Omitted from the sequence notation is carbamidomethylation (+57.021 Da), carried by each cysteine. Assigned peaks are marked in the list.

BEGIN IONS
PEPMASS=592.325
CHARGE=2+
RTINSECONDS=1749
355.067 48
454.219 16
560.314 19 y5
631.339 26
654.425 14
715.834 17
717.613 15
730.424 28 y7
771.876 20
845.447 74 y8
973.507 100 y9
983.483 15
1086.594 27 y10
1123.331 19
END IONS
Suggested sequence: PLQDVAANISR
P(correct): 99%
Close rivals: n/a
Formula: C50H86N16O17 | Intensity explained: 56% | Backbone bonds with an ion: 5 of 10 | Protein match: Probable plastid-lipid-associated protein 3, chloroplastic (PAP3, O82291) | Protein positions: 314-324 | Taxon: Arabidopsis thaliana | Specificity: one end was not made by the enzyme | Residues the ladder does not order: V5-A6, A7-R11

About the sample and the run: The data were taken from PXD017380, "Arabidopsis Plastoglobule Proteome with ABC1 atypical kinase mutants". Sample: Arabidopsis thaliana. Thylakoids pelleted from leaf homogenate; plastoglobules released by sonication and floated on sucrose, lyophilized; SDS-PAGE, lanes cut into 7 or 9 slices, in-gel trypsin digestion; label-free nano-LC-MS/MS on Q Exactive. The digestion used trypsin. The instrument in this experiment was Q Exactive.